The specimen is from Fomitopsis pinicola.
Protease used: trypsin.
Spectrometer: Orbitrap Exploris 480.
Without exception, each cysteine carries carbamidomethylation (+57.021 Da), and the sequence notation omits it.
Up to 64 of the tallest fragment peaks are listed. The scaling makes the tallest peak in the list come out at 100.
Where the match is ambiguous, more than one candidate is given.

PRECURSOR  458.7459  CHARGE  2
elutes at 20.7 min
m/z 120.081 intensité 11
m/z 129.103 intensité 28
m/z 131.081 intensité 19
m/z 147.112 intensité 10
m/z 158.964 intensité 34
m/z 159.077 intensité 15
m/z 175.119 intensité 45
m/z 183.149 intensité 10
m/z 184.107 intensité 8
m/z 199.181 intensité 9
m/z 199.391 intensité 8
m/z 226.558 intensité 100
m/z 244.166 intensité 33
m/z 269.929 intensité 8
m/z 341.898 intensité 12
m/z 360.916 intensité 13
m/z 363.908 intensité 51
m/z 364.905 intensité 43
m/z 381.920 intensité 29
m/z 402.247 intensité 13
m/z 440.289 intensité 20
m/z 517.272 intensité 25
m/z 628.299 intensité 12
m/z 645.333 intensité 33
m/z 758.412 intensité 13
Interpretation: SAIQDINR
Match confidence: 0.99
Modified residues: none
Monoisotopic mass: 915.4774 Da
Precursor mass error: -0.2 ppm
Intensity explained: 35%
Measured neutral mass: 915.477 Da
Stretches of unproven order: S1-A2, I6-N7
Peak labels: 175.119: y1, 244.166: a3, 645.333: y5, 517.272: y4, 131.081: a2, 159.077: b2, 402.247: y3, 758.412: y6, 628.299: y5-17